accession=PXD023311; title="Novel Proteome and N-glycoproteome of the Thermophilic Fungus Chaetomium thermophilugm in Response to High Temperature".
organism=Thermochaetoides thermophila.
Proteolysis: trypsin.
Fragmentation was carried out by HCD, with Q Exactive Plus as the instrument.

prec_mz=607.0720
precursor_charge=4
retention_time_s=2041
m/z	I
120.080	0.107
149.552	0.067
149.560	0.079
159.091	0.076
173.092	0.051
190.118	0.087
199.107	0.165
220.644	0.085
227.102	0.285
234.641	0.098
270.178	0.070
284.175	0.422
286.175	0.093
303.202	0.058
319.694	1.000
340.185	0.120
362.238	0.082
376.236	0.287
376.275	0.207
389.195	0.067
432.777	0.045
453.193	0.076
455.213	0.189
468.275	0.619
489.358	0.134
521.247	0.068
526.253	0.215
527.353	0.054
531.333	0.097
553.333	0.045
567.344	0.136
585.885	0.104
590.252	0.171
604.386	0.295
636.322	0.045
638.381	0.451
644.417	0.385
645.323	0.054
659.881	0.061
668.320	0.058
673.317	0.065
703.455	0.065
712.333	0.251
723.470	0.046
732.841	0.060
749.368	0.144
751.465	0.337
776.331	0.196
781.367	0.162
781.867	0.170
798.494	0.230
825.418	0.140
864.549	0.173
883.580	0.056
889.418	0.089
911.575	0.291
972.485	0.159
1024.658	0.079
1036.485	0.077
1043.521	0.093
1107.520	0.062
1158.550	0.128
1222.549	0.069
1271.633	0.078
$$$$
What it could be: {"(tmt)-THVALLPELDAFLWHMM(ox)R": "55%", "(tmt)-THVALLPELDAFLWHM(ox)MR": "45%"}
Species: Chaetomium thermophilum
Peak labels for the leading candidate: 120.080 [F immonium] | 159.091 [W immonium] | 227.102 [y3^2] | 234.641 [b2^2] | 284.175 [b3^2] | 319.694 [b4^2] | 340.185 [internal LPE] | 376.236 [b5^2] | 389.195 [y3-CH4SO] | 432.777 [b6^2] | 453.193 [y3] | 455.213 [internal PELD] | 468.275 [b2] | 521.247 [y12^3] | 526.253 [y4-CH4SO] | 567.344 [b3] | 590.252 [y4] | 636.322 [y10-CH4SO^2] | 638.381 [b4] | 659.881 [b10^2] | 668.320 [y10^2] | 673.317 [internal PELDAF] | 712.333 [y5-CH4SO] | 723.470 [a5] | 732.841 [y11^2] | 749.368 [y12-CH4SO^2] | 751.465 [b5] | 776.331 [y5] | 781.367 [y12^2] | 781.867 [y12^2 iso1] | 825.418 [y6-CH4SO] | 864.549 [b6] | 889.418 [y6] | 972.485 [y7-CH4SO] | 1036.485 [y7] | 1043.521 [y8-CH4SO] | 1107.520 [y8] | 1158.550 [y9-CH4SO] | 1222.549 [y9] | 1271.633 [y10-CH4SO]